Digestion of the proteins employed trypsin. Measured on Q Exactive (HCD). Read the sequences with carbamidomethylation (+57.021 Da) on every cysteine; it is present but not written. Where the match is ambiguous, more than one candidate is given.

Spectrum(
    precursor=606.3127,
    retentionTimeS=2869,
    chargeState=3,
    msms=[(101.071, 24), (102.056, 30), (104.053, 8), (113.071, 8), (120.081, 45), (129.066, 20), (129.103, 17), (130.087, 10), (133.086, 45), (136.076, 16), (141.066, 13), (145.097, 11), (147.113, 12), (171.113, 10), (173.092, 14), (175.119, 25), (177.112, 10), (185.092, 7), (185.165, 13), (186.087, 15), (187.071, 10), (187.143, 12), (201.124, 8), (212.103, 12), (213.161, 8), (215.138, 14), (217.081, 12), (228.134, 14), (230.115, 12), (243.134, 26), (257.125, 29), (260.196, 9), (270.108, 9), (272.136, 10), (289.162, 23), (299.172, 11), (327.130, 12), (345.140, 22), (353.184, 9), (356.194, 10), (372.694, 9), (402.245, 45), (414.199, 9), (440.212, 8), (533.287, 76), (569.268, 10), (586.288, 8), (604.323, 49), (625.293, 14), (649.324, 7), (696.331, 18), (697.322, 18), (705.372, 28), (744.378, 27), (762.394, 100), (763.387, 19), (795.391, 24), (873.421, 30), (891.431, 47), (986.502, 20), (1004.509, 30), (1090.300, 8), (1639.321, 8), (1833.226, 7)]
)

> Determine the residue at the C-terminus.
Residue: arginine (R).

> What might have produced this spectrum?
1. GATDINAAVLEGTAMLNR: 99%

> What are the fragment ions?
y1 = 175.119, y2 = 289.162, y3 = 402.245, y4 = 533.287, y5 = 604.323, y6 = 705.372, y6++ = 353.184, y7 = 762.394, y8 = 891.431, y9 = 1004.509, b2 = 129.066, b3 = 230.115, b4 = 345.140, y2-NH3 = 272.136, y7-H2O = 744.378, y7-H2O++ = 372.694, y8-H2O = 873.421, y9-H2O = 986.502, b3-H2O = 212.103, b4-H2O = 327.130, b5-H2O = 440.212, b7-H2O = 625.293, b8-H2O = 696.331, b8-NH3 = 697.322, b9-H2O = 795.391, a2 = 101.071, internal AT-CO = 145.097, internal AV = 171.113, internal AT = 173.092, internal VL-CO = 185.165, internal NA = 186.087, internal EG = 187.071, internal VL = 213.161, internal LE-CO = 215.138, internal TD = 217.081, internal IN = 228.134, internal LE = 243.134, internal NAA = 257.125, internal INA = 299.172, internal NAAV = 356.194, internal DINA = 414.199, immonium E = 102.056, immonium M = 104.053